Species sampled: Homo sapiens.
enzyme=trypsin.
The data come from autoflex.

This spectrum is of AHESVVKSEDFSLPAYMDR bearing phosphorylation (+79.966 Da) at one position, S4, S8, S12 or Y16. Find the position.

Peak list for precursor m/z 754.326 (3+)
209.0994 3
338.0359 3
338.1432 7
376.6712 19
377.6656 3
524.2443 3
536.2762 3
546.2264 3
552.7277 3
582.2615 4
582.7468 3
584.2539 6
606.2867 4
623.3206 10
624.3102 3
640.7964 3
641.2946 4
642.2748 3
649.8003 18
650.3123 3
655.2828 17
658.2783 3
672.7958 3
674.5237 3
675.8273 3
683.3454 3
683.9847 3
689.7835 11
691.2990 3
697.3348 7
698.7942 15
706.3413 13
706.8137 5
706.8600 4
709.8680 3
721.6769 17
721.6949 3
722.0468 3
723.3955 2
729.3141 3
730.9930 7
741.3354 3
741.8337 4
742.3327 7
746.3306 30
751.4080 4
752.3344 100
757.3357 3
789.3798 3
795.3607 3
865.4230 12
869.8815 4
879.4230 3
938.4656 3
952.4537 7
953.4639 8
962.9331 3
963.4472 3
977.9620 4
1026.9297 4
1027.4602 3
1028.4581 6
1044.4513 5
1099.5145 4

The signal assigned to b5 at 524.2443, b6 at 623.3206 and b7 at 751.4080 is compatible with S8 and not with S4. For y8 at 952.4537 and y9 at 1099.5145, S8 gives a match and placement on S12 gives none. A fit to y6²⁺ at 376.6712, y5 at 655.2828 and y6 at 752.3344 is obtained with S8 and not with Y16. The modification resides on S8; written in full, AHESVVKS[+79.9663]EDFSLPAYMDR.

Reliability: almost certain
Fragment annotation:
- b2, 209.0994
- b3, 338.1432
- y6²⁺, 376.6712
- b5, 524.2443
- y4, 584.2539
- b11-H3PO4²⁺, 606.2867
- b6, 623.3206
- b12-H3PO4²⁺, 649.8003
- y5, 655.2828
- b12-H2O²⁺, 689.7835
- b12²⁺, 698.7942
- b13-H3PO4²⁺, 706.3413
- y12-H3PO4²⁺, 706.8137
- p-H3PO4³⁺, 721.6769
- b13-H2O²⁺, 746.3306
- b7, 751.4080
- y6, 752.3344
- b14-NH3²⁺, 795.3607
- y7, 865.4230
- y8, 952.4537
- y8 M+1, 953.4639
- y17-H3PO4²⁺, 977.9620
- y9, 1099.5145